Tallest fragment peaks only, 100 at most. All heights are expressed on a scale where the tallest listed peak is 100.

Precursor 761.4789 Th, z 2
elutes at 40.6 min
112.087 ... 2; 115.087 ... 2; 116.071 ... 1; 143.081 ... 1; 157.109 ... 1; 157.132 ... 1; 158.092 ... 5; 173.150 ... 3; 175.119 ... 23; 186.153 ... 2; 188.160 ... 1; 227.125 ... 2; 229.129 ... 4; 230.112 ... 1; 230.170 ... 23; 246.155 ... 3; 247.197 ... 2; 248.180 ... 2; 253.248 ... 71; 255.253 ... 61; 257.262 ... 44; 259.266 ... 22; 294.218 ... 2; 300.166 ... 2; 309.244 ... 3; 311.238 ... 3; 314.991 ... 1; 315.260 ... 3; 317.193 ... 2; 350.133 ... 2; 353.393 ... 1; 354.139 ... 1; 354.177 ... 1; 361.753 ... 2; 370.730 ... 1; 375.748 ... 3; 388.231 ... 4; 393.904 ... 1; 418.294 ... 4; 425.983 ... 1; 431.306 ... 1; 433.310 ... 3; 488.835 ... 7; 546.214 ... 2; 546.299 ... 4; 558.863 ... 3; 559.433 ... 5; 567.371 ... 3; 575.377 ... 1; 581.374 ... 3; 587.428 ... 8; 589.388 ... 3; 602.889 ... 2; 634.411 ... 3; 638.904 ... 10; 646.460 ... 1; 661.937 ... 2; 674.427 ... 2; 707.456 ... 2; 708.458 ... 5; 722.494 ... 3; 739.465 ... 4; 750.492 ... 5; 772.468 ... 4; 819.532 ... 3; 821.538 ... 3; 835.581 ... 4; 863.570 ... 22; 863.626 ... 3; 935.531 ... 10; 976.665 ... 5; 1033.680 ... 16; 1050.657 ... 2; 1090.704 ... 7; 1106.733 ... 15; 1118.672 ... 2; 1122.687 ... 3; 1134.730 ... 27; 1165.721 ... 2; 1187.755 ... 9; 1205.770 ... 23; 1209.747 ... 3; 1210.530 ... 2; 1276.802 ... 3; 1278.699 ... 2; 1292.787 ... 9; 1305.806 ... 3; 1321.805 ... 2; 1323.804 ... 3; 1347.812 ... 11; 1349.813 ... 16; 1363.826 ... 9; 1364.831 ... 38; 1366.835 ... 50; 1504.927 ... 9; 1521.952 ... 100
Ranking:
1. [+229.1629]-K[+229.1629]YLLGTAAAR: 99%
Modifications: a TMT 6/10/11-plex tag on the N-terminus and a TMT 6/10/11-plex tag on K1; Theoretical neutral mass: 1520.9444 Da; Precursor mass error: -0.8 ppm; Intensity explained: 43%; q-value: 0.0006; Protein match: argininosuccinate synthase (KIW84_054050, A0A9D4WWL8); Position in protein: 166-175; Taxon: Pisum sativum; Measured neutral mass: 1520.943 Da
Assignments: 1521.952 [precursor], 1134.730 [b6], 230.170 [tag ion], 175.119 [y1], 1205.770 [b7], 863.570 [b3], 1033.680 [b5], 1106.733 [a6], 935.531 [y9], 638.904 [b8 2+], 1187.755 [b7-H2O], 587.428 [b1], 158.092 [y1-NH3], 750.492 [b2], 976.665 [b4], 559.433 [a1], 772.468 [y8], 835.581 [a3], 546.299 [y6], 388.231 [y4], 229.129 [y2-NH3], 558.863 [b6-H2O 2+], 246.155 [y2], 722.494 [a2], 1276.802 [b8], 300.166 [y3-NH3], 674.427 [b9 2+], 112.087 [Imm-R-NH3], 317.193 [y3], 230.112 [int GTA], 157.109 [y1-H2O]

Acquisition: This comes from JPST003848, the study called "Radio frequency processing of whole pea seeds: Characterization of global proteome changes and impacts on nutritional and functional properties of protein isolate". The biological material was derived from Lathyrus oleraceus subsp. oleraceus. Conditions of this sample: material: seed protein isolate. The peptides come from proteins digested with trypsin. Instrument: Q Exactive.